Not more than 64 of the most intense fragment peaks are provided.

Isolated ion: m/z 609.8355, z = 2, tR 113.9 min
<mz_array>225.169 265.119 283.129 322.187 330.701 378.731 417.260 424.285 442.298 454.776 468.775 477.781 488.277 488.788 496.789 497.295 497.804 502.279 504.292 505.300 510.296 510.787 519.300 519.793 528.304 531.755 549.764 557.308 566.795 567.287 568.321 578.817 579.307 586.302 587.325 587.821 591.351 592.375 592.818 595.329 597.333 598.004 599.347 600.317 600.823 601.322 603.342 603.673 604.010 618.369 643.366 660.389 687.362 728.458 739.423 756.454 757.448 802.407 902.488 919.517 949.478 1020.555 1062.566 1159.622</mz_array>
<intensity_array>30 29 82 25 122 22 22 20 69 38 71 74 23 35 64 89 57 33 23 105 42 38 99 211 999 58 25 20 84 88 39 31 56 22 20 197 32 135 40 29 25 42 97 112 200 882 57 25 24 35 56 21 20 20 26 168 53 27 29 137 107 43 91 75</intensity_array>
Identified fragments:
- 283.129: y2
- 802.407: y6
- 949.478: y7
- 1062.566: y8
- 417.260: b3
- 504.292: b4
- 660.389: b5
- 330.701: b5^2+
- 468.775: b7^2+
- 519.300: b8^2+
- 265.119: y2-H2O
- 643.366: b5-NH3
- 322.187: b5-NH3^2+
- 756.454: b6-NH3
- 378.731: b6-NH3^2+
- 919.517: b7-NH3
- 1020.555: b8-NH3
- 510.296: b8-H2O^2+
- 510.787: b8-NH3^2+
- 600.823: precursor-H2O^2+
- 601.322: precursor-NH3^2+
Candidate: RLFSRLYTY [very high]
Mods: none | Chemical formula: C58H87N15O14 | Calculated mass: 1217.6557 Da | Mass error: +0.6 ppm | Share of listed intensity explained: 41% | Backbone bonds with an ion: 7 of 8 | Order not fixed by the main ion series: L6-Y7

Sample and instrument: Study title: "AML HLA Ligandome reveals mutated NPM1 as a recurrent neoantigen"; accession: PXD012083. This sample is of Homo sapiens origin. Sample details: material: peripheral blood mononuclear cells; clinical group: acute myeloid leukemia; extract: HLA-bound peptides (immunoprecipitation). No protease was used to prepare these peptides. Precursors were fragmented using CID.